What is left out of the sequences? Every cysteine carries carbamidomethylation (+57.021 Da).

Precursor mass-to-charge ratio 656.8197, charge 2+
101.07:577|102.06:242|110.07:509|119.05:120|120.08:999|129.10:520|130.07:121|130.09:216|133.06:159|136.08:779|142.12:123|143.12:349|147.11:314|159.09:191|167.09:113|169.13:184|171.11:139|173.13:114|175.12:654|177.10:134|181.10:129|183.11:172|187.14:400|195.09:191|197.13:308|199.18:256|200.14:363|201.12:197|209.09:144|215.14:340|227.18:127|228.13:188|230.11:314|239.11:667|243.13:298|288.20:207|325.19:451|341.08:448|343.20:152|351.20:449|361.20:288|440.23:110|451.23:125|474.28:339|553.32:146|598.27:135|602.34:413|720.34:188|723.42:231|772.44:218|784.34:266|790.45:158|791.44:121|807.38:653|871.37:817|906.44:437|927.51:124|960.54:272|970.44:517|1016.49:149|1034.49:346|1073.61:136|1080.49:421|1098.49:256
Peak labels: 175.12 [y1]; 451.23 [y3]; 598.27 [y4]; 784.34 [y5]; 871.37 [y6]; 970.44 [y7]; 1098.49 [y8]; 215.14 [b2]; 343.20 [b3]; 720.34 [y5-64]; 807.38 [y6-64]; 906.44 [y7-64]; 1080.49 [y8-18]; 197.13 [b2-18]; 325.19 [b3-18]; 187.14 [a2]; 101.07 [immonium Q]; 102.06 [immonium E]; 120.08 [immonium F]; 159.09 [immonium W]
Assignment: LTQVSWM[+15.9949]FER
Certainty: 99%
Modified residues: oxidation on M7
Monoisotopic mass: 1311.6282 Da
Mass error: -2.5 ppm
Bonds covered: 7 of 9
Protein's organism: Danio rerio
Neutral mass: 1311.625 Da

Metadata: The sample is from Danio rerio. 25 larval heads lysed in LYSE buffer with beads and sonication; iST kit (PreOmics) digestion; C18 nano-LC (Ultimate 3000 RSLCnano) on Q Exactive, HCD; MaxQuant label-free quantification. The sample: material: larval heads. The protease here was trypsin. Recorded on Q Exactive. The software merged each recognised isotope cluster into one peak at charge 1.